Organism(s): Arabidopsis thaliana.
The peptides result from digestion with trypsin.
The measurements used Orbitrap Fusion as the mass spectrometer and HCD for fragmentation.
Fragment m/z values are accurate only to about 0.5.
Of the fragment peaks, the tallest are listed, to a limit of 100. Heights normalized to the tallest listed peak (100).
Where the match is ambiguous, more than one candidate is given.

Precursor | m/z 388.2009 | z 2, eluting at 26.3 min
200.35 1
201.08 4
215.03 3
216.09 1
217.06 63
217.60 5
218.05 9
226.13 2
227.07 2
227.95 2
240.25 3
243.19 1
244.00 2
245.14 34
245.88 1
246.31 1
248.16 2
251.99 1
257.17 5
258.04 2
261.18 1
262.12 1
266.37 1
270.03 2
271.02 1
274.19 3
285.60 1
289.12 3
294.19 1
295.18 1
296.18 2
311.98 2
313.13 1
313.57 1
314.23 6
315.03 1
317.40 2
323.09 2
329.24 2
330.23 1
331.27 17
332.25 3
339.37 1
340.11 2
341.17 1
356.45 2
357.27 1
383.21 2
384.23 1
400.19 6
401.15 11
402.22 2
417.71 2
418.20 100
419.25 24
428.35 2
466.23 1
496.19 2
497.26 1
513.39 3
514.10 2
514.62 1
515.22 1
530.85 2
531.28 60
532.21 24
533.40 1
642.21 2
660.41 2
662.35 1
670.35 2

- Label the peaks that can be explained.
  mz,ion
274.19,y2 +VR
331.27,y3 +G
418.20,y4 +S
531.28,y5 +I
245.14,b2 +DE
314.23,y3-NH3
400.19,y4-H2O
401.15,y4-NH3
513.39,y5-H2O
642.21,y6-H2O
217.06,a2
402.22,y4-NH3 13C
419.25,y4 13C
532.21,y5 13C

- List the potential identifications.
  DEISGVR, firm

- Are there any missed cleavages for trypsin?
  No, none.

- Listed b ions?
  b2.

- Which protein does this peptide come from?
  Pyruvate dehydrogenase E1 component subunit alpha-1, mitochondrial (E1 ALPHA, P52901), residues 304 to 310; it is shared, with other genes numbering 5.

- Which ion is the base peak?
  The ion y4 gives the peak at m/z 418.20; it corresponds to the last 4 residues (SGVR), charge 1+.